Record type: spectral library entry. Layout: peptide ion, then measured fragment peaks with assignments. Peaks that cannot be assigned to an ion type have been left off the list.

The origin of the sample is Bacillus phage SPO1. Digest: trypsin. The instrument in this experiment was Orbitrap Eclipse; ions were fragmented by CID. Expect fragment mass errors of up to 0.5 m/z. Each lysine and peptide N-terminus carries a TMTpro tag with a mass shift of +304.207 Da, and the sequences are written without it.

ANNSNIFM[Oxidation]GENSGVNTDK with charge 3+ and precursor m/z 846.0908
451.11	22	y1
451.97	8	y1 M+1
512.69	7	y7++
566.11	31	y2
569.70	8	y8++
635.66	100	b9++
667.21	20	y3
736.71	11	y11++
757.21	16	b11++
763.27	24	y4-H2O
781.28	76	y4
800.28	75	b12++
878.21	44	b14++
918.29	40	b6
919.19	9	b6 M+1
935.32	14	b15++
985.74	26	b16++
1212.36	29	b8
1213.20	9	b8 M+1
1398.41	14	b10
Estimated confidence: 0.99

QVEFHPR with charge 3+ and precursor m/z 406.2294
120.07	8	F immonium
175.01	13	y1
205.10	15	y3++
272.08	91	y2
278.71	80	y4++
331.14	12	b3++
334.18	18	y5-H2O++
343.09	8	y5++
391.06	3	y3-H2O
392.59	21	y6++
400.23	44	precursor-H2O+++
433.13	92	b1
434.19	8	b1 M+1
473.15	45	b5++
515.16	4	b2-NH3
521.57	2	b6++
532.14	82	b2
556.06	100	y4
557.15	20	y4 M+1
661.17	70	b3
685.05	29	y5
686.11	6	y5 M+1
784.31	8	y6
808.11	21	b4
809.16	6	b4 M+1
Estimated confidence: 0.99